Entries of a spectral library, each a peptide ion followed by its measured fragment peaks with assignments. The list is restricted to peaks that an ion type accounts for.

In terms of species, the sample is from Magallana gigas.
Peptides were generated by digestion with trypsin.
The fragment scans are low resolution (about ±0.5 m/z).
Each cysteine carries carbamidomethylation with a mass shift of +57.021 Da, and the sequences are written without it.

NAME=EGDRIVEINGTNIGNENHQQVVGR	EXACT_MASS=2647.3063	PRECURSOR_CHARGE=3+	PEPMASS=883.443
# m/z,Height,Annotation
469.49,30,y8²⁺
558.32,35,y5
619.42,32,y11²⁺
670.45,28,b6
686.52,50,y6
799.34,64,b7
800.28,26,b7 iso1
823.54,25,y7
840.64,100,y23³⁺
912.50,33,b8
913.36,24,b8 iso1
982.18,49,b18²⁺
1046.28,25,b19²⁺
1110.31,28,b20²⁺
1209.17,37,b22²⁺
1237.70,64,y11
1238.52,45,y11 iso1
1298.72,28,b12
Confidence: 99%

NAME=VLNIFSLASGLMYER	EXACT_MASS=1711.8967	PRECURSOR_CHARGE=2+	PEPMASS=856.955
# m/z,Height,Annotation
467.23,36,y3
587.33,13,b5
598.22,64,y4
599.23,7,y4 iso1
674.42,8,b6
711.35,22,y5
750.84,7,y13²⁺
759.49,8,a7
768.36,100,y6
787.52,15,b7
848.01,35,parent-H2O²⁺
926.40,89,y8
927.46,42,y8 iso1
945.51,29,b9
946.52,16,b9 iso1
984.54,16,b10-H2O
1002.62,9,b10
1039.38,23,y9
1040.47,7,y9 iso1
1097.59,14,b11-H2O
1115.56,30,b11
1116.61,14,b11 iso1
1126.51,46,y10
1127.58,12,y10 iso1
1228.61,8,b12-H2O
1246.52,32,b12
1247.66,17,b12 iso1
1273.59,44,y11
1274.65,11,y11 iso1
1409.83,7,b13
Confidence: 99%